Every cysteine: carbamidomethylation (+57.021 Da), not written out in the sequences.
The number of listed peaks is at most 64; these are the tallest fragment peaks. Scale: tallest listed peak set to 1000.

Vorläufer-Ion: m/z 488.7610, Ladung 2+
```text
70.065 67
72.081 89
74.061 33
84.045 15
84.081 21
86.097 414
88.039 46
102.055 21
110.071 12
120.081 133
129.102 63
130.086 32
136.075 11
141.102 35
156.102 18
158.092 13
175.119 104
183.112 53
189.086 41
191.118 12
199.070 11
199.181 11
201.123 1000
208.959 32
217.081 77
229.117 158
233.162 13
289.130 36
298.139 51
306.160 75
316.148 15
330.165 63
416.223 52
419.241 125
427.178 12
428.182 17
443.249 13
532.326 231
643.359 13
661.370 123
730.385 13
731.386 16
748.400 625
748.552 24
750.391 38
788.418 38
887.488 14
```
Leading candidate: DLSELIMR [0.99]
Mods: none | Mass error: +1.6 ppm | Explained intensity: 80% | Order not shown by the fragments: D1-L2
Fragment annotation: 84.05: Imm-E-H2O | 86.10: Imm-L/I | 88.04: a1 | 102.06: Imm-E | 158.09: y1-NH3 | 175.12: y1 | 189.09: int SE-CO | 199.07: int SE-H2O | 201.12: a2 | 217.08: int SE | 229.12: b2 | 289.13: y2-NH3 | 298.14: b3-H2O | 306.16: y2 | 316.15: b3 | 330.17: int LSE | 419.24: y3 | 427.18: b4-H2O | 443.25: int LSEL | 532.33: y4 | 643.36: y5-H2O | 661.37: y5 | 730.39: y6-H2O | 748.40: y6

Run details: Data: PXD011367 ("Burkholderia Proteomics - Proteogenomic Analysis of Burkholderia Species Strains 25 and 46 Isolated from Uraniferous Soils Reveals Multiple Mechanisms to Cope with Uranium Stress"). The sample comes from Burkholderia sp. H5.7(2011). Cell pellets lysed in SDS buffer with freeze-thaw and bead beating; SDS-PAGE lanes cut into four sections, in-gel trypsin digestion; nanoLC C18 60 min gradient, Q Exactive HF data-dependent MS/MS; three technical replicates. The sample: strain: SRS-46; genome: SAMN08567954; material: cells; treatment: uranyl nitrate; dose: 1000 µM uranium; time: 1 day; medium: 4 M medium with 0.04% yeast extract. Proteins were digested with trypsin.